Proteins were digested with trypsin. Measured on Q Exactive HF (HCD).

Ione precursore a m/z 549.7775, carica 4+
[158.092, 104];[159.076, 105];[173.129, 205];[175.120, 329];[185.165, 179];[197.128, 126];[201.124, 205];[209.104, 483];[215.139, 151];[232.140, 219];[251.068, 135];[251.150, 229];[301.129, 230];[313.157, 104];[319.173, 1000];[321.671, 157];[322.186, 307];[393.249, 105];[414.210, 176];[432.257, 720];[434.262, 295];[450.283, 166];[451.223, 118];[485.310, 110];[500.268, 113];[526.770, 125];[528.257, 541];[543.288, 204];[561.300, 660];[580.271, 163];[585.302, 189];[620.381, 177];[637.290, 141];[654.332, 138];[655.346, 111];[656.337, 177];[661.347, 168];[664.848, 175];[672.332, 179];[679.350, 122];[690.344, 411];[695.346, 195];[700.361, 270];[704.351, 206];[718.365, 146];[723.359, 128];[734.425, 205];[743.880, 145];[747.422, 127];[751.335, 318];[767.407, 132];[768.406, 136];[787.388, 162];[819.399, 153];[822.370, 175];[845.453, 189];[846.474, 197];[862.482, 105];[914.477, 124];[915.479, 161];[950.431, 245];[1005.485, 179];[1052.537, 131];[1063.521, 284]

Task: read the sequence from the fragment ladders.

Converting the precursor at m/z 549.7775 (4+) to neutral mass gives 2195.081 Da.

The y ladder begins at 19.018 (water plus a proton) and is read from the C-terminus:
y1 175.120: +156.102 = R
y3 319.173: +144.053 = a gap that fits G + S (order open)
y4 432.257: +113.084 = L/I
y5 561.300: +129.043 = E
y6 690.344: +129.044 = E
y(n) 1005.485: +315.141 = a gap that fits E + W (order open)
Going from the last y ion to the whole peptide (MH+): 1190.60 = a stretch that the mass alone does not identify

For the b series, read from the N-terminus and start from a proton (1.007):
b2 209.104: +208.097 = a gap that fits A + H (order open)
b3 322.186: +113.082 = L/I
b4 451.223: +129.037 = E
b5 580.271: +129.048 = E
b6 637.290: +57.019 = G
b7 751.335: +114.045 = N
b8 822.370: +71.035 = A
b9 950.431: +128.061 = Q
b10 1063.521: +113.090 = L/I

b 1063.521 plus y 1005.485 differs from the neutral mass plus two protons by 128.09 = K

The steps fix {208.097}LEEGNAQLK{315.141}EEL{144.053}R, where a mass stands for residues that they leave open. Read L as L or I.

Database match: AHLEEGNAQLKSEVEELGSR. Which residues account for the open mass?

- AH: calculated 208.096, observed 208.097
- SEV: calculated 315.143, observed 315.141
- GS: calculated 144.053, observed 144.053
Calculated mass 2195.082 Da; observed 2195.081 Da.

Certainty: firm
Fragment matches: {"y1": 175.120, "y3": 319.173, "y4": 432.257, "y5": 561.300, "y6": 690.344, "y9": 1005.485, "b2": 209.104, "b3": 322.186, "b4": 451.223, "b5": 580.271, "b6": 637.290, "b7": 751.335, "b8": 822.370, "b9": 950.431, "b10": 1063.521, "b13 2+": 704.351, "y1-NH3": 158.092, "y5-H2O": 543.288, "y6-H2O": 672.332, "y12-NH3 2+": 679.350, "b13-H2O 2+": 695.346, "internal HL": 251.150}